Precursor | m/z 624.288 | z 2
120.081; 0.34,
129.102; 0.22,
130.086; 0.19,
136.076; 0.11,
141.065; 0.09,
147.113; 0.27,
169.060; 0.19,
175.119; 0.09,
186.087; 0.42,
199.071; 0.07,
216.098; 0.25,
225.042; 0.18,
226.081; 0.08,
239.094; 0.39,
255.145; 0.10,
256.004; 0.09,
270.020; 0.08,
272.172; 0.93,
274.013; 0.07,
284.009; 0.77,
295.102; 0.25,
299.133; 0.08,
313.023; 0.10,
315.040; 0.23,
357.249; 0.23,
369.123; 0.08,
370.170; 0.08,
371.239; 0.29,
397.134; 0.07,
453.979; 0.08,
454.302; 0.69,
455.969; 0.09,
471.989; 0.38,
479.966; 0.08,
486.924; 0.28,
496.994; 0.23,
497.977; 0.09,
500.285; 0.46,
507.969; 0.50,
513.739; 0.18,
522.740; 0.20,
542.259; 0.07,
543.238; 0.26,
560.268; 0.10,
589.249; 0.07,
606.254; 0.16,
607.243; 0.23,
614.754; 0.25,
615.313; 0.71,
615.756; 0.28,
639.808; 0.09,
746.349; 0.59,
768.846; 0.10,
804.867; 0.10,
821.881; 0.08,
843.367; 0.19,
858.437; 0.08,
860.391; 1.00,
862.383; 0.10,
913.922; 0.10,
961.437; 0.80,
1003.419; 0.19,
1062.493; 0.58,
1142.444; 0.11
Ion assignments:
  175.119 y1 +R
  272.172 y2 +P
  371.239 y3 +V
  500.285 y4 +E
  615.313 y5 +D
  746.349 y6 +M
  860.391 y7 +N
  961.437 y8 +T
  1062.493 y9 +T
  186.087 b2 +AN
  255.145 y2-NH3
  843.367 y7-NH3
  522.740 y9-H2O^2+
  169.060 b2-NH3
  370.170 b4-H2O
  216.098 int. NT
Possible identities:
1) ANTTNMDEVPR [99%]
Chemical formula: C49H82N16O20S | Matched intensity: 44% | Bonds covered: 9 of 10 | Protein match: Low density lipoprotein receptor adapter protein 1 (LDLRAP1, Q5SW96) | Protein's organism: Homo sapiens | Measured neutral mass: 1246.561 Da

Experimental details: The sample was obtained from Homo sapiens. How were the ions fragmented? By HCD.